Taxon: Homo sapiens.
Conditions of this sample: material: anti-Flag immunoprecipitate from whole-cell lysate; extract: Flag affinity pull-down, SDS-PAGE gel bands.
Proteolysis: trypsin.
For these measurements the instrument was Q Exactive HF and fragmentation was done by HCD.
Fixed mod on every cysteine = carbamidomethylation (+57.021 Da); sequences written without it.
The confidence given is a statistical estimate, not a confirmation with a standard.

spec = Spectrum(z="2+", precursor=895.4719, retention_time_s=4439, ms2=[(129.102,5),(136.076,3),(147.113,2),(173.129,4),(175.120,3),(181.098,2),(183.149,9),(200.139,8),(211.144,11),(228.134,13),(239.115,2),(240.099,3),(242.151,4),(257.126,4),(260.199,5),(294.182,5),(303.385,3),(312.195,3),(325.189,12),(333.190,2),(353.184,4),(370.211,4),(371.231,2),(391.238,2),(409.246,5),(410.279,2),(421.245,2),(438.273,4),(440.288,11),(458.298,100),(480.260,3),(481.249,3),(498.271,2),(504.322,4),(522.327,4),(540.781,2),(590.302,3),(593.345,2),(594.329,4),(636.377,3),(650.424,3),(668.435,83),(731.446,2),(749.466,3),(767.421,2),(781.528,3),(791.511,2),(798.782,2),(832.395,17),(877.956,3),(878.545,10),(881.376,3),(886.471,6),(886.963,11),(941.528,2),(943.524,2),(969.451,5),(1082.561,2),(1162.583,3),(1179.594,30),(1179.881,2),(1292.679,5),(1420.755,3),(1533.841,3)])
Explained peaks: [(175.120, "y1"), (239.115, "b2-18"), (240.099, "b2-17"), (257.126, "b2"), (333.190, "y3"), (353.184, "b3-17"), (370.211, "b3"), (480.260, "b4-18"), (481.249, "b4-17"), (498.271, "b4"), (590.302, "y10^2"), (593.345, "b5-18"), (594.329, "b5-17"), (767.421, "y13^2"), (832.395, "y7"), (886.471, "precursor-18^2"), (886.963, "precursor-17^2"), (941.528, "b8-17"), (969.451, "y8"), (1082.561, "y9"), (1162.583, "y10-17"), (1179.594, "y10"), (1292.679, "y11"), (1420.755, "y12"), (1533.841, "y13")]
Match: QQLQLPLHPSWEASR, probability 99%
Modified residues: none
Share of listed intensity explained: 27%
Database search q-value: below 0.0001
From protein: Serum response factor-binding protein 1 (SRFBP1, Q8NEF9)
Residues: 394-408
Observed mass: 1788.929 Da
Order not shown by the fragments: P9-E12, A13-S14